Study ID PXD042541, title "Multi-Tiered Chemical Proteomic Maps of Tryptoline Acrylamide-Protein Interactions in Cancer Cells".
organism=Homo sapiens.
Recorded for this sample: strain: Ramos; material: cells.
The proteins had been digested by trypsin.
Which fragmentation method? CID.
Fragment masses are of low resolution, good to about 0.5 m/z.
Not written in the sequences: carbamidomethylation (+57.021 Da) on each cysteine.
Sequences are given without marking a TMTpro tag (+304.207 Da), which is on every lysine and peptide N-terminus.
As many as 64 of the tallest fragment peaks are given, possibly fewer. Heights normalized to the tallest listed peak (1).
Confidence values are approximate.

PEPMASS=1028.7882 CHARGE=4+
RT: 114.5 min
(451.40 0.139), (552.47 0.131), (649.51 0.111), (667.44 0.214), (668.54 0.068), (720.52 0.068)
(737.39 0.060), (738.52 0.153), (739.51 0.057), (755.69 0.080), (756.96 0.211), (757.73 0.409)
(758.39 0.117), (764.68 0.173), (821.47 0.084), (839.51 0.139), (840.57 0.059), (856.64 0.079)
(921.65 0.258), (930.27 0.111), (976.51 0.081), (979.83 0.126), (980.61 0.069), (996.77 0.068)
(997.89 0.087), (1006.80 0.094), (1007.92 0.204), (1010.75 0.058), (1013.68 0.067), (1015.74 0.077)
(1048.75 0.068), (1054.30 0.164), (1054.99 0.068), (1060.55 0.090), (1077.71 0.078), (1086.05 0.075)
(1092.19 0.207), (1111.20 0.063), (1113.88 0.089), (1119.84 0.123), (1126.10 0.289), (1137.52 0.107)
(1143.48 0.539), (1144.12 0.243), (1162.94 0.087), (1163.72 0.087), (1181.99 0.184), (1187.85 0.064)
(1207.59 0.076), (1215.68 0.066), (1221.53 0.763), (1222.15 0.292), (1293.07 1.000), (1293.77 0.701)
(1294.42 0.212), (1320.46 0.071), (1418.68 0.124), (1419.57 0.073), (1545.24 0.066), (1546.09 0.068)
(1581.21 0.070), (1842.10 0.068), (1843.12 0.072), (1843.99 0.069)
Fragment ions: 451.40 -> y1 +K | 552.47 -> y2 +T | 667.44 -> y3 +D | 738.52 -> y4 +A | 839.51 -> y5 +T | 1013.68 -> y17^2 | 1077.71 -> y19^2 +AG | 930.27 -> b13^2 | 1162.94 -> b18^2 | 1293.07 -> b20^2 +PY | 1418.68 -> b23^2 +PPG | 649.51 -> y3-18 | 720.52 -> y4-18 | 821.47 -> y5-18 | 1163.72 -> a8 | 764.68 -> y13^2 or b4 | 668.54 -> y3+i | 739.51 -> y4+i | 840.57 -> y5+i
What it could be:
- QYPANQGQEVEYFVAGTHPYPPGPGVALTADTK as its M+1 isotope (uncertain)
- QYPAN(deam)QGQEVEYFVAGTHPYPPGPGVALTADTK (outside chance)
- QYPANQ(deam)GQEVEYFVAGTHPYPPGPGVALTADTK (outside chance)
- Q(deam)YPANQGQEVEYFVAGTHPYPPGPGVALTADTK (outside chance)
Neutral mass: 4111.124 Da (M+1 peak)